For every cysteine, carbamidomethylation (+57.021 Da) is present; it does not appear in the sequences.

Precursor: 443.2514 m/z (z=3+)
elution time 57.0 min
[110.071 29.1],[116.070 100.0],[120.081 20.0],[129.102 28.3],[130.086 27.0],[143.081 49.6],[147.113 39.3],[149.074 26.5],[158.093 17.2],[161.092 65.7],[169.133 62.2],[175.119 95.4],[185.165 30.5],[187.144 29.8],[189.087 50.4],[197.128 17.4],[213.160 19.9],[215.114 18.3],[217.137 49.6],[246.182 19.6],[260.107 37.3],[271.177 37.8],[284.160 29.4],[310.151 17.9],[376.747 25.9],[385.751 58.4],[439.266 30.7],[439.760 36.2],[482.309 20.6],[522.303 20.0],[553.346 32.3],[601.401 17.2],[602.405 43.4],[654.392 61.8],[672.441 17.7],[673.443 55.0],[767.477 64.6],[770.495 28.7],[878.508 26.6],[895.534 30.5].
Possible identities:
1. STLMQLTAHVVK (prob. 0.99)
Chemical formula: C58H102N16O17S; Calculated monoisotopic mass: 1326.7330 Da; Matched intensity: 41%; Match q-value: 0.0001; Protein match: PRC-barrel domain-containing protein (GQ588_06520, A0A857DHQ0); Residues: 269-280; Species: Dehalobacter restrictus; Observed mass: 1326.732 Da; Order taken from the database: S1-T2, L3-M4, H9-V10
Fragment assignments: y1 +K (147.11), y2 +V (246.18), y4 +HV (482.31), y5 +A (553.35), y6 +T (654.39), y7 +L (767.48), y8 +Q (895.53), b2 +ST (189.09), y1-H2O (129.10), y1-NH3 (130.09), y8-NH3 (878.51), y8-H2O++ (439.27), y8-NH3++ (439.76), b3-H2O (284.16), a2 (161.09), int. TAH (310.15), immonium H (110.07)

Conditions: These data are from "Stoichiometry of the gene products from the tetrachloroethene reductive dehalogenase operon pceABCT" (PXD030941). The biological source of the sample is Dehalobacter restrictus. The proteins had been digested by trypsin. Measured on Orbitrap Exploris 480 (HCD).